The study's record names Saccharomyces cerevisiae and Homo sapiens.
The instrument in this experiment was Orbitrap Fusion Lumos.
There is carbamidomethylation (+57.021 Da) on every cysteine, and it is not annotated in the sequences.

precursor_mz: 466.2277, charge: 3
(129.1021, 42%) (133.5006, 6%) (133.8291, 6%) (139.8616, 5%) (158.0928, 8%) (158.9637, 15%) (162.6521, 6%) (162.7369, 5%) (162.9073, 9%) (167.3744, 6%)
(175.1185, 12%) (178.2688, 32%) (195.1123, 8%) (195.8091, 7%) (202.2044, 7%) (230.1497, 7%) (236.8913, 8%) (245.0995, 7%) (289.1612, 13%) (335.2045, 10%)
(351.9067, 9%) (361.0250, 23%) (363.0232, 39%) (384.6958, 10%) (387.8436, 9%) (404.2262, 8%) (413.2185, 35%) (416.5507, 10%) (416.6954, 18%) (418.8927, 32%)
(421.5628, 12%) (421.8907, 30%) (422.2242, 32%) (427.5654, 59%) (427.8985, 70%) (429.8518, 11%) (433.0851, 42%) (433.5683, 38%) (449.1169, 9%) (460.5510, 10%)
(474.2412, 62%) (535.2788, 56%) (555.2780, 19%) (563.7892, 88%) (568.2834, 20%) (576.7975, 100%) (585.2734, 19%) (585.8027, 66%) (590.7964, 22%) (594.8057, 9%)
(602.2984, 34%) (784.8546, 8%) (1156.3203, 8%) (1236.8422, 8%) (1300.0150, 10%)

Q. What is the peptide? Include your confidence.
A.
1. KTS[+79.9663]REIQGQNR	very high

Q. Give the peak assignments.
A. 585.8027 y10-H3PO4 2+, 474.2412 y4, 535.2788 y9-H3PO4 2+, 433.5683 prec-H3PO4 3+, 602.2984 y5, 585.2734 y5-NH3, 289.1612 y2, 175.1185 y1, 460.5510 prec-NH3 3+, 158.0928 y1-NH3, 230.1497 b2

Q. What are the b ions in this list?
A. b2.

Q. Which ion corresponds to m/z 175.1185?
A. m/z 175.1185 represents y1, namely the last residue (R), charge 1+.

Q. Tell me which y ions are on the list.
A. y1, y2, y4 and y5.

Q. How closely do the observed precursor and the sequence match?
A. theoretical_mz=466.2279; error=-0.5 ppm.